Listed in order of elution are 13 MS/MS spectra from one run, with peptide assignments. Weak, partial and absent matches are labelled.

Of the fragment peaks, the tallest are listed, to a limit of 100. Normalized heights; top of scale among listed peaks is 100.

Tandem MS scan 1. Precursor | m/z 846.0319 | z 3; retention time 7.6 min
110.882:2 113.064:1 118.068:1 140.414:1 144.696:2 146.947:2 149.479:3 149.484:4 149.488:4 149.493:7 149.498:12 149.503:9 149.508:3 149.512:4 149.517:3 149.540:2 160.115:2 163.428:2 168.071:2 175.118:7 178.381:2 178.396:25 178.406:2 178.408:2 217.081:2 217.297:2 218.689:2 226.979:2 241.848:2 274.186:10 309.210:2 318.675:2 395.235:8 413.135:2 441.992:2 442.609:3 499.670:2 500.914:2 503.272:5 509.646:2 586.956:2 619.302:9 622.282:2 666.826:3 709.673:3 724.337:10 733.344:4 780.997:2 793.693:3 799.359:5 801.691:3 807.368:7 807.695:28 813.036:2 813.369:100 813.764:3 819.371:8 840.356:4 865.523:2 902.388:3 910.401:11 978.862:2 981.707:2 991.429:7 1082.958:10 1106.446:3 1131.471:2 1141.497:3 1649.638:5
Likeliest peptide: (tmtpro)-RRGDSES(ph)EEDEQDSEEVR
Estimated probability: 85%
Could also be: another sequence or form (confidence 15%)
Protein's organism: Homo sapiens; Residues the ladder does not order: R1-R2, G3-D4, S5-E6, S7-E9, E11-D13, S14-E16
Fragment annotation:
ion	m/z
precursor-H3PO4³⁺	813.369
b13-H3PO4²⁺	910.401
b10-H3PO4²⁺	724.337
b16-H3PO4²⁺	1082.958
y2	274.186
y5	619.302
b4²⁺	395.235
y8	991.429
y1	175.118
b6²⁺	503.272
y14-H3PO4	1649.638
precursor-NH3³⁺	840.356
b9-H3PO4²⁺	666.826
y9	1106.446
b2²⁺	309.210
internal SE	217.081

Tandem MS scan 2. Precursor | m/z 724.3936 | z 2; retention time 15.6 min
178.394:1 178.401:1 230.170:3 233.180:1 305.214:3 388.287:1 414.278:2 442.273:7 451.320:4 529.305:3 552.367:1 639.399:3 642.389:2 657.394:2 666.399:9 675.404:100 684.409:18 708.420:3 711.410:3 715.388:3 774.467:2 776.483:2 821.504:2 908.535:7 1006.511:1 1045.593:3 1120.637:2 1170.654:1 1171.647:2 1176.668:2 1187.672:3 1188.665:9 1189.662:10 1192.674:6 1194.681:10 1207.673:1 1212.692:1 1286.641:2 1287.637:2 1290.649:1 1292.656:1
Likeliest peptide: (tmtpro)-HSLS(ph)STK(tmtpro)
Estimated probability: 98%
Could also be: n/a
Protein's organism: Homo sapiens; Residues the ladder does not order: none
Fragment annotation:
ion	m/z
precursor-H3PO4²⁺	675.404
y6-H3PO4	908.535
b1	442.273
y1	451.320
b4-H3PO4	711.410
y3	639.399
y4-H3PO4	708.420
b2	529.305
cleaved tag	305.214
precursor-H2O²⁺	715.388
y5-H3PO4	821.504
b3	642.389
a1	414.278
y2	552.367
y6	1006.511

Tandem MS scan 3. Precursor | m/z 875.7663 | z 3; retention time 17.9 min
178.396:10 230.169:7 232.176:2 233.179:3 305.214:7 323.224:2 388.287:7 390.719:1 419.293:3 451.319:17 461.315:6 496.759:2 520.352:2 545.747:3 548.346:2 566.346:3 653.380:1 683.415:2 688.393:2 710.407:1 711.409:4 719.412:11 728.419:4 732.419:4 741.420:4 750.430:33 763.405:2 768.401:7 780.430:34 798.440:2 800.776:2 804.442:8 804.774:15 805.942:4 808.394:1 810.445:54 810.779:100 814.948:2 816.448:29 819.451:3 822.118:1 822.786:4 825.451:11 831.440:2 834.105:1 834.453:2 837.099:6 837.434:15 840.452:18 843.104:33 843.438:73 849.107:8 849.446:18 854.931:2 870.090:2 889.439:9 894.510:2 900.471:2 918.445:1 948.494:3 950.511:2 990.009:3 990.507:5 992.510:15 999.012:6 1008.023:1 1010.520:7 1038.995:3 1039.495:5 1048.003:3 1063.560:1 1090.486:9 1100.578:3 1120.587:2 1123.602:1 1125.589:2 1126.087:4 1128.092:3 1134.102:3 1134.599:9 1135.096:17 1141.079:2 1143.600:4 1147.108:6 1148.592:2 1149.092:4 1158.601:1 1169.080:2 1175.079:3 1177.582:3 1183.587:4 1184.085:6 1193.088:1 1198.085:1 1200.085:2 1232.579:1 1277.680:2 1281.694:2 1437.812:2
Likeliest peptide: (tmtpro)-RSYS(ph)PDGK(tmtpro)ES(ph)PSDK(tmtpro)
Estimated probability: 99%
Could also be: n/a
Protein's organism: Homo sapiens; Residues the ladder does not order: S4-D6, G7-E9
Fragment annotation:
ion	m/z
precursor-H3PO4³⁺ M+1	843.438
b4-H3PO4	780.430
y4	750.430
precursor-H3PO4³⁺	843.104
y1	451.319
b6-H3PO4	992.510
y10-H3PO4²⁺	825.451
y8-H3PO4²⁺	719.412
b6	1090.486
b10-H3PO4²⁺	889.439
y8²⁺	768.401
cleaved tag	305.214
b1	461.315
b13-H3PO4²⁺ M+1	1039.495
b3	711.409
b8-H3PO4²⁺	741.420
y4-H2O	732.419
b9-H3PO4²⁺	805.942
b13-H3PO4²⁺	1038.995
b6²⁺	545.747
y5-H3PO4	819.451
y2	566.346
y6-H3PO4	948.494
b9²⁺	854.931
y8-H3PO4	1437.812
b2	548.346
b6-H3PO4²⁺	496.759
a3	683.415
precursor-NH3³⁺	870.090
a2	520.352
y3	653.380
b4-H3PO4²⁺	390.719

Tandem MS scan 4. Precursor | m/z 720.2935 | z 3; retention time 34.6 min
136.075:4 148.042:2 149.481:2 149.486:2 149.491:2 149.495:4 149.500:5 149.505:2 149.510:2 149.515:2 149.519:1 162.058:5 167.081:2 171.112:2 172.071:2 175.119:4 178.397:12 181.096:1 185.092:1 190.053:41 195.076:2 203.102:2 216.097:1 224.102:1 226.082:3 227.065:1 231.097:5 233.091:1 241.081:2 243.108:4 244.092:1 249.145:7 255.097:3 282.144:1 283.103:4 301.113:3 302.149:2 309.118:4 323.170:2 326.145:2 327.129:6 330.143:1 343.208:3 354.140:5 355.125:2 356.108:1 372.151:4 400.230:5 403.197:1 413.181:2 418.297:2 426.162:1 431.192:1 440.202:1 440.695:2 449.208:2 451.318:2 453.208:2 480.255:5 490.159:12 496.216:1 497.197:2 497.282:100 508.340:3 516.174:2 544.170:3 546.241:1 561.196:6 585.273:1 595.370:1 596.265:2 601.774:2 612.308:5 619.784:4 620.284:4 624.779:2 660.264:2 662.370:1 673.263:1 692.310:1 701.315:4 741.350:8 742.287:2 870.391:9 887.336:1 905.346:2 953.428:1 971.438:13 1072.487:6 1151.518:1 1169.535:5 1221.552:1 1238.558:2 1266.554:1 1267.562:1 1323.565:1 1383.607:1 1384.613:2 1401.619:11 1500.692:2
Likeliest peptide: (ac)-M(ox)ENGAVYS(ph)PTTEEDPGPAR
Estimated probability: 99%
Could also be: n/a
Protein's organism: Homo sapiens; Residues the ladder does not order: E2-G4, Y7-S8, P17-A18
Fragment annotation:
ion	m/z
y5	497.282
b1	190.053
y9	971.438
b4	490.159
y13-H3PO4	1401.619
y8	870.391
y7	741.350
y5²⁺	249.145
b5	561.196
y10	1072.487
y5-NH3	480.255
y11	1169.535
a1	162.058
internal TE	231.097
y6	612.308
y4	400.230
y1	175.119
y13-H3PO4²⁺	701.315
internal ENG-H2O	283.103
y12-H3PO4²⁺ M+1	620.284
y12-H3PO4²⁺	619.784
immonium Y	136.075
internal NGA	243.108
internal ENGA	372.151
internal ENG	301.113
y3	343.208
b2-CH4SO	255.097
internal EN-H2O	226.082
b5-NH3	544.170
y12-H3PO4	1238.558
internal TT	203.102
b5-CH4SO	497.197
internal AV	171.112
b6-CH4SO	596.265
internal NG	172.071
y14-H3PO4	1500.692
b6	660.264
internal PGPA	323.170
internal EN	244.092
y9-H2O	953.428
b4-CH4SO	426.162
internal TT-H2O	185.092
y11²⁺	585.273
internal PTTEED	673.263
internal EN-CO	216.097

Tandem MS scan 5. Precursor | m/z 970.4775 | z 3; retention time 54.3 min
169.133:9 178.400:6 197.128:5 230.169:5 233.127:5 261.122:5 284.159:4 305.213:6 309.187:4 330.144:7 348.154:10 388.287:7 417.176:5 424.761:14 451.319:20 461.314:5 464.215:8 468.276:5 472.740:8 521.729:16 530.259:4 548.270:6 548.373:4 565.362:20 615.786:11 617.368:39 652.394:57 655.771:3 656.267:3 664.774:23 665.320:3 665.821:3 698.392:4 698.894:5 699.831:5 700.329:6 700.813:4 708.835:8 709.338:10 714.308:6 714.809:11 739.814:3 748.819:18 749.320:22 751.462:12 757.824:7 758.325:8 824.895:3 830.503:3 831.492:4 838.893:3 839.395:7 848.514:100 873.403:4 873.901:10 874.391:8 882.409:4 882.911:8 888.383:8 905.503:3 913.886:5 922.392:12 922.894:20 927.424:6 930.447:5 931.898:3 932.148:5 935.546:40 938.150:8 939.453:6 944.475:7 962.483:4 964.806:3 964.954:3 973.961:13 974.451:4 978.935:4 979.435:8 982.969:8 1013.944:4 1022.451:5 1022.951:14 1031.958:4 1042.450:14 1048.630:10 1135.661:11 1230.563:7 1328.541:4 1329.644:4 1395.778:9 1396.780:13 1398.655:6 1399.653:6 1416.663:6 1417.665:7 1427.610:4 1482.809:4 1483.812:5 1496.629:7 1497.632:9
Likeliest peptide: (tmtpro)-RSS(ph)PDDGNDVSPYSLSPVSNK(tmtpro)
Estimated probability: 85%
Could also be: (tmtpro)-RS(ph)SPDDGNDVSPYSLSPVSNK(tmtpro) (confidence 15%)
Protein's organism: Homo sapiens; Residues the ladder does not order: S2-D5, G7-D9, P12-Y13
Fragment annotation (top candidate):
ion	m/z
y5	848.514
y3	652.394
y6	935.546
b3-H3PO4	617.368
b9²⁺	664.774
b11-H2O²⁺ M+1	749.320
y1	451.319
y2	565.362
b14-H2O²⁺ M+1	922.894
b11-H2O²⁺	748.819
b6²⁺	521.729
b16-NH3²⁺	1022.951
y5²⁺	424.761
b6	1042.450
y10 M+1	1396.780
b14-H2O²⁺	922.392
y4	751.462
y8	1135.661
b10²⁺ M+1	714.809
b9-H3PO4²⁺	615.786
internal SPY	348.154
b11-H3PO4²⁺ M+1	709.338
y7	1048.630
y10	1395.778
internal PV-CO	169.133
b11-H2O M+1	1497.632
b11²⁺ M+1	758.325
b15-NH3²⁺	979.435
b11-H3PO4²⁺	708.835
b5²⁺	464.215
b6-H3PO4²⁺	472.740
b14-H3PO4²⁺ M+1	882.911
b11-H2O	1496.629
b11-H3PO4 M+1	1417.665
internal SPY-H2O	330.144
b9-H3PO4	1230.563
b11²⁺	757.824
b6-H3PO4	944.475
b10²⁺	714.308
internal PYSLS	548.270
b5	927.424
b11-H3PO4	1416.663
cleaved tag	305.213
y6²⁺	468.276
internal PY	261.122
y11 M+1	1483.812
internal PV	197.128
internal PY-CO	233.127
y10²⁺ M+1	698.894
b1	461.314
b16-H2O²⁺	1022.451
b3-H3PO4²⁺	309.187
b10-H3PO4	1329.644
b14-H3PO4²⁺	882.409
internal VSP	284.159
y11	1482.809
b10	1427.610
b15-H2O²⁺	978.935
b9	1328.541
y5-NH3	831.492
y10²⁺	698.392
b10-H3PO4²⁺ M+1	665.821
b13-H3PO4²⁺	838.893
y5-H2O	830.503
precursor-NH3³⁺	964.806
b9-NH3²⁺	656.267
b9-H2O²⁺	655.771
b10-H3PO4²⁺	665.320

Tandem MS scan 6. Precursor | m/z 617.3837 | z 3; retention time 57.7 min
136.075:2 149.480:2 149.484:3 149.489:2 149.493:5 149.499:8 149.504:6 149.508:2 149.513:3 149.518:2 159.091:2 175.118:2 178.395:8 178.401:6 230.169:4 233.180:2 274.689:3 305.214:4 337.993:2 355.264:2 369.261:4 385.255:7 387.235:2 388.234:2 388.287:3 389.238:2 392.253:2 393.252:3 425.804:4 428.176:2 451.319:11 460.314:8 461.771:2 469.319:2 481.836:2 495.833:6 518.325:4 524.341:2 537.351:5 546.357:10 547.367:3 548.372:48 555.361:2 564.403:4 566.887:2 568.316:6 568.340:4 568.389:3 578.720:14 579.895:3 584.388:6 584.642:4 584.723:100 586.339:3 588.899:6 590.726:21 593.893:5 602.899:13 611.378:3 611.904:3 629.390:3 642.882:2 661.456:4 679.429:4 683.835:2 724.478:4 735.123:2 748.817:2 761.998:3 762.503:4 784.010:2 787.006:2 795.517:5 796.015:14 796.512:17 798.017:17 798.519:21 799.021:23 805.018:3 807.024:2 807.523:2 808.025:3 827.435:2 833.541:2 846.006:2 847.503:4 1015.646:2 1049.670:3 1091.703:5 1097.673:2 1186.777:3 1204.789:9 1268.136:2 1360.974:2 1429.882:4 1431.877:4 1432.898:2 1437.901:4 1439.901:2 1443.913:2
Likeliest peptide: (tmtpro)-K(tmtpro)LS(ph)ATIPK(tmtpro)
Estimated probability: 99%
Could also be: n/a
Protein's organism: Homo sapiens; Residues the ladder does not order: none
Fragment annotation:
ion	m/z
precursor-H3PO4³⁺	584.723
y2	548.372
b6-H3PO4²⁺	602.899
y1	451.319
b5-H3PO4²⁺	546.357
b6-H3PO4	1204.789
b3-H3PO4²⁺	460.314
b4-H3PO4²⁺	495.833
b5-H3PO4	1091.703
b2²⁺	425.804
b1²⁺	369.261
y3	661.456
cleaved tag	305.214
y4	762.503
b5-H2O²⁺	586.339
y2²⁺	274.689
precursor-H2O³⁺	611.378
y5	833.541
b6-H2O²⁺	642.882
y7-H3PO4	1015.646

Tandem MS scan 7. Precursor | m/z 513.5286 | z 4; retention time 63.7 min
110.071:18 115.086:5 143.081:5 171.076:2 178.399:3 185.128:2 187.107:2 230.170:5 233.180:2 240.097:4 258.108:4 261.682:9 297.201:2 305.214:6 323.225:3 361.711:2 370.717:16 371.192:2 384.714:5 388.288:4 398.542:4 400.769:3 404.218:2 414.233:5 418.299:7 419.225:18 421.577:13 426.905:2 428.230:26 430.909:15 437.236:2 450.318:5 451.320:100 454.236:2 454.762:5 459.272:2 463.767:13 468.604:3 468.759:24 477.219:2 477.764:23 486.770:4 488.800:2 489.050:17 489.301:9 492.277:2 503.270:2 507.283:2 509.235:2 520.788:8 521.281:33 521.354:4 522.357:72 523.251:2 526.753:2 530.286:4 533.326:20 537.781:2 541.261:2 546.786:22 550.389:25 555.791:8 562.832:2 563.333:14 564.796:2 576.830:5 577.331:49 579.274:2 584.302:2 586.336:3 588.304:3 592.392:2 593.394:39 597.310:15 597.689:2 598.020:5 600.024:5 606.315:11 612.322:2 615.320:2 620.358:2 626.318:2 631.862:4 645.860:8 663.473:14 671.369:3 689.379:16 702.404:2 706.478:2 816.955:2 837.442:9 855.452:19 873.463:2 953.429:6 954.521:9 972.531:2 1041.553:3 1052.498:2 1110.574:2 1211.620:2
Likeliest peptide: (tmtpro)-LDSS(ph)PSVSSTLAAK(tmtpro)
Estimated probability: 95%
Could also be: n/a
Protein's organism: Homo sapiens; Residues the ladder does not order: S4-T10
Fragment annotation:
ion	m/z
y1	451.320
y2	522.357
y3	593.394
b2	533.326
b4-H3PO4	689.379
y2²⁺	261.682
b1	418.299
b6-H2O	953.429
cleaved tag	305.214
b3	620.358
y4	706.478
b7-H3PO4	972.531
b6-H3PO4	873.463
internal PSVS	371.192
y3²⁺	297.201
b7-H2O	1052.498

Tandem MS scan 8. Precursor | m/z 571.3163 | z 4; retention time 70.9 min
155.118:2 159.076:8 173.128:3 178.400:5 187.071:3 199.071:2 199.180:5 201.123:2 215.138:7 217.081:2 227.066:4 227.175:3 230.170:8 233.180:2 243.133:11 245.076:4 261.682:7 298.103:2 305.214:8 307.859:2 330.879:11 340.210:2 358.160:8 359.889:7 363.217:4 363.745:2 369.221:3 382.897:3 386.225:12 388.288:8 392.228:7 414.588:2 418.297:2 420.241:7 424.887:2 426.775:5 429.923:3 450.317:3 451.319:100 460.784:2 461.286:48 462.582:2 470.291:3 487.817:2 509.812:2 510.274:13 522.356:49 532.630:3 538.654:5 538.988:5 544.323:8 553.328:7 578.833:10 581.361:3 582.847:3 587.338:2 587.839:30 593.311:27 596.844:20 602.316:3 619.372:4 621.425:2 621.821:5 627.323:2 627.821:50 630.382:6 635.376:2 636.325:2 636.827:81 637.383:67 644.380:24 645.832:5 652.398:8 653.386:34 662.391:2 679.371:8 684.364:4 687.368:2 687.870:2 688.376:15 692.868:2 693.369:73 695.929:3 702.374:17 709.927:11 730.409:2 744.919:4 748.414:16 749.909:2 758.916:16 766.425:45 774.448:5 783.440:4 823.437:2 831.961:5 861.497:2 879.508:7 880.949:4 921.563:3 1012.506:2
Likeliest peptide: (tmtpro)-DK(tmtpro)S(ph)PSSLLEDAK(tmtpro)
Estimated probability: 99%
Could also be: n/a
Protein's organism: Homo sapiens; Residues the ladder does not order: P4-S5
Fragment annotation:
ion	m/z
y1	451.319
b6-H2O²⁺	636.827
b7-H2O²⁺	693.369
y3	637.383
y2	522.356
b3-H3PO4²⁺	461.286
y4	766.425
b7-H3PO4²⁺	653.386
b5-H2O²⁺	593.311
b6-H3PO4²⁺	596.844
b7²⁺	702.374
y4-H2O	748.414
b8²⁺	758.916
b3²⁺	510.274
internal LE	243.133
b8-H3PO4²⁺	709.927
cleaved tag	305.214
internal LED	358.160
internal DA-CO	159.076
y2²⁺	261.682
y5	879.508
b1	420.241
internal LE-CO	215.138
b5-H3PO4²⁺	553.328
b2²⁺	426.775
b6²⁺	645.832
b10-H3PO4²⁺	831.961
b9-H3PO4²⁺	774.448
internal LL-CO	199.180
internal ED	245.076
internal ED-H2O	227.066
y3-H2O	619.372
b10²⁺	880.949
internal LL	227.175
b3-H3PO4	921.563
internal DA	187.071
b5²⁺	602.316
internal SL-CO	173.128
b9²⁺	823.437
y5-H2O	861.497
b4-H3PO4²⁺	509.812
internal ED-CO	217.081
b8-H2O²⁺	749.909
internal SL	201.123

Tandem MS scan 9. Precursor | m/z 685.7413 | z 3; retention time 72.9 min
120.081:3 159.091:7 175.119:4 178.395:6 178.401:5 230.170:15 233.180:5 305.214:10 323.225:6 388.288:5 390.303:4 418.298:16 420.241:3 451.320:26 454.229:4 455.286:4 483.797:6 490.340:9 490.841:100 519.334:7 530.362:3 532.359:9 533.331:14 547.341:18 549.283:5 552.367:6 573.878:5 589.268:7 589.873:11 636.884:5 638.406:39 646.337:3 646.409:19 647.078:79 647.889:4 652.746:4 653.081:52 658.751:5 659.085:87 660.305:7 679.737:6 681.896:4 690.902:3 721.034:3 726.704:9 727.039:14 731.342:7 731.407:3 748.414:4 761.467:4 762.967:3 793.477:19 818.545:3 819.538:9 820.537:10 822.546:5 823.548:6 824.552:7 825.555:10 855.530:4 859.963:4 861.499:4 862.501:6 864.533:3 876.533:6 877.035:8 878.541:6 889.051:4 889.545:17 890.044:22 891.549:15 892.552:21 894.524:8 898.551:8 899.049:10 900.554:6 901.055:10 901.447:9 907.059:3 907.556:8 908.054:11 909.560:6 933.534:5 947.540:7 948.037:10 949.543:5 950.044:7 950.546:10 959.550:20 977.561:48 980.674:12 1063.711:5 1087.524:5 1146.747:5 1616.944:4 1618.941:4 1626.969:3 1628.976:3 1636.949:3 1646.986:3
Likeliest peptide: (tmtpro)-LEVFTT(ph)PK(tmtpro)K(tmtpro)
Estimated probability: 99%
Could also be: n/a
Protein's organism: Homo sapiens; Residues the ladder does not order: P7-K8
Fragment annotation:
ion	m/z
y3²⁺	490.841
precursor-H3PO4³⁺	653.081
b6-H3PO4	977.561
y1	451.320
b4	793.477
b3	646.409
b2	547.341
b1	418.298
y3	980.674
cleaved tag	305.214
y4-H3PO4²⁺	532.359
b5	894.524
precursor-H2O³⁺	679.737
y4-H3PO4	1063.711
a1	390.303
immonium F	120.081

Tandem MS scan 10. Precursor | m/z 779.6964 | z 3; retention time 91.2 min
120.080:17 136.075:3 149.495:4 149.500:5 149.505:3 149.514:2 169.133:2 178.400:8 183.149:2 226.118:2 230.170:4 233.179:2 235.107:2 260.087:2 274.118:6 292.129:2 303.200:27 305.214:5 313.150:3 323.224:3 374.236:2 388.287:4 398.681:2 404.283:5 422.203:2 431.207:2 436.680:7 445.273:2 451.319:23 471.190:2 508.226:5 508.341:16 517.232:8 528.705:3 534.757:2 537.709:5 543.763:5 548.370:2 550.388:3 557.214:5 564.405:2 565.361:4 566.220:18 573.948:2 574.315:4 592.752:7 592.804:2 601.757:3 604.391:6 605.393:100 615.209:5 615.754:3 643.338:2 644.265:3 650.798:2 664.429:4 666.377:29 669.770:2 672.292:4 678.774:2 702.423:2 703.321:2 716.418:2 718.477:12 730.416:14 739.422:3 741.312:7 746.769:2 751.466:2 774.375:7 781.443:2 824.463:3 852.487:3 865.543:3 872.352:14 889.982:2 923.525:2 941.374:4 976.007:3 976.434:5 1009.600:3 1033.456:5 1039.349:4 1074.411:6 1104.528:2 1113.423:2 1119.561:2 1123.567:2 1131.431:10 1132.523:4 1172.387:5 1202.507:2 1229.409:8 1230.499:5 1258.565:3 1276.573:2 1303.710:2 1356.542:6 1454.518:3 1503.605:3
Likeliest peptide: (tmtpro)-S(ph)AES(ph)MSDGVGSFLPGK(tmtpro)
Estimated probability: 99%
Could also be: n/a
Protein's organism: Homo sapiens; Residues the ladder does not order: S1-E3, S4-D7, G10-S11
Fragment annotation:
ion	m/z
y3	605.393
y3²⁺	303.200
y1	451.319
immonium F	120.080
y2	508.341
b5-H3PO4	872.352
y4	718.477
b8-H3PO4	1131.431
b8	1229.409
b4-H3PO4	741.312
b7-H3PO4	1074.411
internal GSF-H2O	274.118
b9-H3PO4	1230.499
b7	1172.387
cleaved tag	305.214
b3-H3PO4	574.315
b3	672.292
b6-H2O	1039.349
y7	1009.600
b11-H2O	1454.518
y5	865.543
b2-H3PO4	445.273
internal SDG	260.087
internal GSF	292.129
internal SF	235.107

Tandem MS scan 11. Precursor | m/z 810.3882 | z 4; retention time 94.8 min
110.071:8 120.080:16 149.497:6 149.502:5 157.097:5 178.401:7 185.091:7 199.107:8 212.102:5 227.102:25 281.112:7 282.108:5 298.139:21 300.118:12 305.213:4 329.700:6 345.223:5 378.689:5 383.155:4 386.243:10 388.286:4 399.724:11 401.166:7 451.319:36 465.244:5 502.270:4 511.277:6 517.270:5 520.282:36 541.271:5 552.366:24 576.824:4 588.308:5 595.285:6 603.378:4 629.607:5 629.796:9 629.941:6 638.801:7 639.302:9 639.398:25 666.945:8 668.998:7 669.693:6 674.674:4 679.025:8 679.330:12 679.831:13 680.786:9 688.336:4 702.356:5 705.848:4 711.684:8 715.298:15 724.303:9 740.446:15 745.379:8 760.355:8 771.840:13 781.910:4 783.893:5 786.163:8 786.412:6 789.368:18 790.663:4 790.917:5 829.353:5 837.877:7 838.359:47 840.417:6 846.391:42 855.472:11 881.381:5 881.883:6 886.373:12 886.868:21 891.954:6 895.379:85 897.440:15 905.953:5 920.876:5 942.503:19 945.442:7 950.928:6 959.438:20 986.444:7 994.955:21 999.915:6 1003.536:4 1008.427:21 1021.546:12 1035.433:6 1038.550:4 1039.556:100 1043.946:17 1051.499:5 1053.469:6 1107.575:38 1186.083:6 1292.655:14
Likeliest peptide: (tmtpro)-RYS(ph)FDFC(cam)SLDNPEAIPSDTSTK(tmtpro)
Estimated probability: 75%
Could also be: (tmtpro)-RYSFDFC(cam)S(ph)LDNPEAIPSDTSTK(tmtpro) (confidence 25%)
Protein's organism: Homo sapiens
Fragment annotation (top candidate):
ion	m/z
y7	1039.556
b11²⁺	895.379
b10²⁺	838.359
b11-H3PO4²⁺	846.391
y7²⁺	520.282
y1	451.319
internal PE	227.102
y3	639.398
y2	552.366
b14-H3PO4²⁺	994.955
b13²⁺	1008.427
internal PEA	298.139
b11-NH3²⁺	886.868
b13-H3PO4²⁺	959.438
y6	942.503
b10-H3PO4²⁺	789.368
b14²⁺	1043.946
immonium F	120.080
y4	740.446
b8-H2O²⁺	715.298
b9-H2O²⁺	771.840
internal PSD	300.118
y7-H2O	1021.546
b11-H2O²⁺	886.373
y5	855.472
b8²⁺	724.303
b7²⁺	680.786
internal PE-CO	199.107
internal PS	185.091
internal PSDT	401.166
y7-H2O²⁺	511.277
b13-NH3²⁺	999.915
b14-NH3²⁺	1035.433
b5	1053.469
internal PS-CO	157.097
b10-H2O²⁺	829.353
internal PSD-H2O	282.108
b15-H3PO4²⁺	1051.499
internal NP	212.102
cleaved tag	305.213
y8²⁺	576.824

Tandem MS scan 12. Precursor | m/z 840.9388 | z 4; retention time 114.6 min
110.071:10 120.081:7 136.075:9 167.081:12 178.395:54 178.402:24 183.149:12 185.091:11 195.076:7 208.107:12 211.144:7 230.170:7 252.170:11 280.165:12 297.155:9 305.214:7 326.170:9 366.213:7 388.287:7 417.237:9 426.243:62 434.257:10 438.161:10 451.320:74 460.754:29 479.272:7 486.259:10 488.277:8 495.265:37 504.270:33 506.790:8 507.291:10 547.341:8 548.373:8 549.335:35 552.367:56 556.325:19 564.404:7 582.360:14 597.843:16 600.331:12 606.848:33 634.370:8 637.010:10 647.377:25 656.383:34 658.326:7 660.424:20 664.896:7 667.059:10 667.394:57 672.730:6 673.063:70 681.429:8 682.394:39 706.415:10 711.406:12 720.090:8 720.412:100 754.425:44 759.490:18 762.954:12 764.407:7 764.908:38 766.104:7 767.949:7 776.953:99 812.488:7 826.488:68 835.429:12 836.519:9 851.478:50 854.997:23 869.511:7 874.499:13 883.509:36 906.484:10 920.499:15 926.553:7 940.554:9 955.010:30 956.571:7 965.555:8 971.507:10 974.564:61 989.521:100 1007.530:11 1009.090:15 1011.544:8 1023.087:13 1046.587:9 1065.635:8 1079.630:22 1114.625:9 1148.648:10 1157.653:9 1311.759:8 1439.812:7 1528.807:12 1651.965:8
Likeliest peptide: (tmtpro)-ELLVSQHTVQLVGGLS(ph)PLSS(ph)PSDTK(tmtpro)
Estimated probability: 99%
Could also be: n/a
Protein's organism: Homo sapiens; Residues the ladder does not order: S5-H7, L15-S16, P17-S20
Fragment annotation:
ion	m/z
b10²⁺	720.412
b11²⁺	776.953
y1	451.320
b12²⁺	826.488
y5²⁺	426.243
b16-H3PO4²⁺	974.564
y3	667.394
y2	552.367
y5	851.478
y4	754.425
b14²⁺	883.509
b9²⁺	656.383
b8²⁺	606.848
y7-H3PO4²⁺	504.270
y6-H3PO4²⁺	460.754
b9-H2O²⁺	647.377
b13²⁺	854.997
b18-H3PO4²⁺	1079.630
b3	660.424
b7²⁺	556.325
b4	759.490
b8-H2O²⁺	597.843
y6-H3PO4	920.499
b17-H3PO4²⁺	1023.087
b14-H2O²⁺	874.499
b10-H2O²⁺	711.406
internal PS-H2O	167.081
internal PL-CO	183.149
y7-H3PO4	1007.530
internal PS	185.091
b1	434.257
immonium H	110.071
y5-H2O²⁺	417.237
b12	1651.965
b2	547.341
b9	1311.759
b6-H2O	956.571
cleaved tag	305.214
b11-H2O²⁺	767.949
y9²⁺	658.326
b10	1439.812
internal PL	211.144

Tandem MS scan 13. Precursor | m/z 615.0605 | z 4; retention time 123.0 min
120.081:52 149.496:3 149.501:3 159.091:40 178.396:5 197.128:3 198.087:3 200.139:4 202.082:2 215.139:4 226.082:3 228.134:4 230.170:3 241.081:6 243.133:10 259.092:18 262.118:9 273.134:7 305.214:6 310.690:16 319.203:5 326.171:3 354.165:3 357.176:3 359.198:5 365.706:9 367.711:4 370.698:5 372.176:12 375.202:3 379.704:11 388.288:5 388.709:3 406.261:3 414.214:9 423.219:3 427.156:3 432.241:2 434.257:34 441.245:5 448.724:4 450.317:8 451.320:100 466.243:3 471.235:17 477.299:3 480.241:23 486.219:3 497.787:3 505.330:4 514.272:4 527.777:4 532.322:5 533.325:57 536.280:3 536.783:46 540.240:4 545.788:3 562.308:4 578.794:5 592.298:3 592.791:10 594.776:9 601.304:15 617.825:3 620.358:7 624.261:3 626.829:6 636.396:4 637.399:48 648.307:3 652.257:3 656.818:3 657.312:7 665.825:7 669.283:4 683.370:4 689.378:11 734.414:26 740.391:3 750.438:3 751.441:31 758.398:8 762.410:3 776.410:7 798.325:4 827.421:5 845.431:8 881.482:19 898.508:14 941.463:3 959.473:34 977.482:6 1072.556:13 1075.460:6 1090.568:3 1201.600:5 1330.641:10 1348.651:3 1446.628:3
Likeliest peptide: (tmtpro)-EVSS(ph)SSNLEEIFNWK(tmtpro)
Estimated probability: 60%
Could also be: (tmtpro)-EVSSS(ph)SNLEEIFNWK(tmtpro) (confidence 35%)
Protein's organism: Homo sapiens
Fragment annotation (top candidate):
ion	m/z
y1	451.320
b2	533.325
immonium F	120.081
y2	637.399
immonium W	159.091
b1	434.257
y3	751.441
y3-NH3	734.414
y4-NH3	881.482
internal EE	259.092
y2-NH3²⁺	310.690
y4	898.508
internal LEE	372.176
b4-H3PO4	689.378
internal LE	243.133
internal FN	262.118
b3	620.358
b5-H3PO4	776.410
b7-H3PO4	977.482
y7-NH3²⁺	626.829
cleaved tag	305.214
internal EE-H2O	241.081
b7	1075.460
y4-NH3²⁺	441.245
y2²⁺	319.203
y11-NH3²⁺	827.421
a2	505.330
y3-NH3²⁺	367.711
internal NL	228.134
internal NL-CO	200.139
internal LE-CO	215.139
y6-NH3²⁺	562.308
y8-NH3²⁺	683.370
internal LEE-H2O	354.165
internal NLEE	486.219
b8-H3PO4	1090.568
b10-H3PO4	1348.651
internal NLE	357.176
y9-NH3²⁺	740.391
b10	1446.628
y5-NH3²⁺	497.787
a1	406.261
internal IFN	375.202
internal SN	202.082

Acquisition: Source species: Homo sapiens. The sample: extract: phosphopeptide enrichment (Fe-NTA). The proteins underwent trypsin digestion. For these measurements the instrument was Orbitrap Fusion Lumos and fragmentation was done by HCD.